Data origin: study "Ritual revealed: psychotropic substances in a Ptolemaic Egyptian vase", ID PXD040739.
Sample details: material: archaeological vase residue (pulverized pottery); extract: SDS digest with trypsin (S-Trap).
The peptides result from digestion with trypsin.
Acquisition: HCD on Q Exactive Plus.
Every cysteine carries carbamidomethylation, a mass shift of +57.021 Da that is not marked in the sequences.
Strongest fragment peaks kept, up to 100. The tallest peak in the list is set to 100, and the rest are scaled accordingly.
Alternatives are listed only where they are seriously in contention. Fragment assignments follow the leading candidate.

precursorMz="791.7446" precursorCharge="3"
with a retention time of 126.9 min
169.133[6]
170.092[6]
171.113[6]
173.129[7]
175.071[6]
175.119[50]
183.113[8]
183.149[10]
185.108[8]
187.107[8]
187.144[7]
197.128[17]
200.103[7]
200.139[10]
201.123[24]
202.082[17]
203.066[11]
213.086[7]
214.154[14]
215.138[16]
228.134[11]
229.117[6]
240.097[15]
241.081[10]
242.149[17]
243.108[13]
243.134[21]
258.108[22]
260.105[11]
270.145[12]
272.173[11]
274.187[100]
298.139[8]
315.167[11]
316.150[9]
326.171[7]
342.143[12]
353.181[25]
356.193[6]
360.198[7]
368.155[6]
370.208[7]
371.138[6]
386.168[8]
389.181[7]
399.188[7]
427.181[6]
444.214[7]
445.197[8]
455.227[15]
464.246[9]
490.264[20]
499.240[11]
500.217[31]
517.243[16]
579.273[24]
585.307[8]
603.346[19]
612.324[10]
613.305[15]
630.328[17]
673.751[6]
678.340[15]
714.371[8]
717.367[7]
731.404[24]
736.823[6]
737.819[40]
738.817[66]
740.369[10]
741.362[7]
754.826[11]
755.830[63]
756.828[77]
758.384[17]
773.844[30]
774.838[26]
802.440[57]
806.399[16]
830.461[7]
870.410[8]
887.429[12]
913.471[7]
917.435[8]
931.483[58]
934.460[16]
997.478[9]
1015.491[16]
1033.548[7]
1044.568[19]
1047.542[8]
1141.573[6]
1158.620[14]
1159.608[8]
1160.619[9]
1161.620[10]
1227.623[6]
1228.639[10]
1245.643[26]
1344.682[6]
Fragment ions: y1 +R = 175.119, y2 +V = 274.187, y4 +TD = 490.264, y5 +I = 603.346, y6 +Q = 731.404, y7 +A = 802.440, y8 +E = 931.483, y9 +L = 1044.568, y10 +N = 1158.620, y11 +S = 1245.643, b2 +QL = 242.149, b3 +Q = 370.208, b4 +M[Oxidation] = 517.243, b5 +I = 630.328, b6 +Q = 758.384, b7 +E = 887.429, b8 +Q = 1015.491, y6-NH3 = 714.371, y8-H2O = 913.471, y11-H2O = 1227.623, b3-NH3 = 353.181, b4-NH3 = 500.217, b5-H2O = 612.324, b5-NH3 = 613.305, b6-H2O = 740.369, b6-NH3 = 741.362, b7-NH3 = 870.410, b8-H2O = 997.478, a2 = 214.154, int(IS-CO) = 173.129, int(IS-H2O) = 183.113, int(IT-CO) = 187.144, int(IT-H2O) = 197.128, int(AQ) = 200.103, int(NL-CO) = 200.139, int(IS) = 201.123, int(SN) = 202.082, int(IT) = 215.138, int(NL) = 228.134, int(QE-H2O) = 240.097, int(LE) = 243.134, int(QE) = 258.108, int(TDV-H2O) = 298.139, int(ISN) = 315.167, int(TDV) = 316.150, int(QEQ-H2O) = 368.155, int(QEQ) = 386.168
Assignment: QLQM[Oxidation]IQEQISNLEAQITDVR
Chance of being right: 99%
Molecular formula: C99H169N29O36S | Mass error: +4.8 ppm | Share of listed intensity explained: 54% | Bonds covered: 17 of 19 | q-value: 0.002